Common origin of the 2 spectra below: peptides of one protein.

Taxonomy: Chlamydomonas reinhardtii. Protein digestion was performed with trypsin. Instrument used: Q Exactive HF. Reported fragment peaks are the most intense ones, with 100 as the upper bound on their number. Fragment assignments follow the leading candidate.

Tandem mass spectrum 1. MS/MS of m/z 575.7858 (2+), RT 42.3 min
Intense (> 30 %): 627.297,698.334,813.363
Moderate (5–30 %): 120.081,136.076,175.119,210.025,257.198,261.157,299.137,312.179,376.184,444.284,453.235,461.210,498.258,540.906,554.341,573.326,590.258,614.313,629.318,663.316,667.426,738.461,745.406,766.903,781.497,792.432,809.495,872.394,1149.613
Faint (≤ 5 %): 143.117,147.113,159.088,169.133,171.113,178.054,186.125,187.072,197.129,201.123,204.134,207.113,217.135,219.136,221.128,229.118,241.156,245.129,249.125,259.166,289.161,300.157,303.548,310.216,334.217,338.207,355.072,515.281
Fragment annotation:
mz,ion
175.119,y1
187.072,internal DA
197.129,a2
201.123,internal ID-CO
207.113,b2-H2O
229.118,internal ID
300.157,internal IDA
310.216,a3
312.179,y2
338.207,b3
453.235,b4
498.258,y3
627.297,y4
698.334,y5
813.363,y6
Best hit: (pyro)-QLIDAEWHR
How sure: near certain, 99%

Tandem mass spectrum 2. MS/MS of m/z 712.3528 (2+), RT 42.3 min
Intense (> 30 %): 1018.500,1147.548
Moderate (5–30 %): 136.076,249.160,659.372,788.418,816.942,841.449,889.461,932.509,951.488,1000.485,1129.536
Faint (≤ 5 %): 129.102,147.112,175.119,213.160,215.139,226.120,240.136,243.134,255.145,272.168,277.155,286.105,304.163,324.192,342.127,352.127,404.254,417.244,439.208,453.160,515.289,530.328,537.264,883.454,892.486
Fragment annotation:
mz,ion
136.076,Y immonium
175.119,y1
215.139,internal LE-CO
243.134,internal LE
249.160,a2
277.155,b2
304.163,y2
417.244,y3
530.328,y4
659.372,y5
788.418,y6
889.461,y7
1000.485,y8-H2O
1018.500,y8
1129.536,y9-H2O
1147.548,y9
Best hit: YLEETEELLER
How sure: near certain, 99%

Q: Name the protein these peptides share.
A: Uncharacterized protein (CHLRE_01g024150v5, A8HQ14).

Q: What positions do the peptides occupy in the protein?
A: QLIDAEWHR (199-207), YLEETEELLER (281-291).

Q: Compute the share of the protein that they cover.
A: The coverage comes to 20 of 359 residues, or 6%.